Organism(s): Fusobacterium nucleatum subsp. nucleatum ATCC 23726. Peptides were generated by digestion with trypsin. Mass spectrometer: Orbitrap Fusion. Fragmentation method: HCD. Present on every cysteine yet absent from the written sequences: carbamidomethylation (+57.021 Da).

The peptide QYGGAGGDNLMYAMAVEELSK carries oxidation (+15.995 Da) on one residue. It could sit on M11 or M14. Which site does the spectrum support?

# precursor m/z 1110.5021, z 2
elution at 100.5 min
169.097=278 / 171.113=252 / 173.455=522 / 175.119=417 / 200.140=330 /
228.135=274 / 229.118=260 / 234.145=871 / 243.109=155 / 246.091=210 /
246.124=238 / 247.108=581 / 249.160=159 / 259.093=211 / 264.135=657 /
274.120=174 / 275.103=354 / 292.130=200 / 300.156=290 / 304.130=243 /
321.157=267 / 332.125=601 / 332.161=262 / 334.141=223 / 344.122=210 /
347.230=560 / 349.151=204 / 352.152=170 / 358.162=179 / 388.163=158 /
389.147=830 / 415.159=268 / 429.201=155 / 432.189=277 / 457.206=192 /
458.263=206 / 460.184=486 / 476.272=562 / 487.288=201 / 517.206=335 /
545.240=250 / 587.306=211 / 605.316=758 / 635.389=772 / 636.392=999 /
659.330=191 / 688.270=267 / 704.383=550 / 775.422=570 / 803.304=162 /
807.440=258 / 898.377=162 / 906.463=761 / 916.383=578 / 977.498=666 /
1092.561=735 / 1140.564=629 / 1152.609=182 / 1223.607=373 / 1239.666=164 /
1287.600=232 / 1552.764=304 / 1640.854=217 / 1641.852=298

Evidence: y8 at 906.463, y9 at 977.498 and y10 at 1140.564. Fits M11. Does not fit M14. site: M11 | peptide: QYGGAGGDNLM[Oxidation]YAMAVEELSK.

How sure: 0.99
Ion assignments:
int. AV: 171.113
int. NL-28: 200.140
int. NL: 228.135
int. VE: 229.118
y2: 234.145
int. GGAG: 243.109
int. EE: 259.093
a2: 264.135
b2-18: 274.120
b2-17: 275.103
b2: 292.130
int. AVE: 300.156
a3: 321.157
b3-17: 332.125
int. GGDN: 344.122
y3: 347.230
b3: 349.151
int. VEE: 358.162
b4-18: 388.163
b4-17: 389.147
int. AVEE: 429.201
y4-18: 458.263
b5-17: 460.184
y4: 476.272
b6-17: 517.206
y5-18: 587.306
y5: 605.316
b8-18: 688.270
y6: 704.383
y7: 775.422
b9-17: 803.304
y8: 906.463
b10-17: 916.383
y9: 977.498
y10: 1140.564
y11-64: 1223.607
y11: 1287.600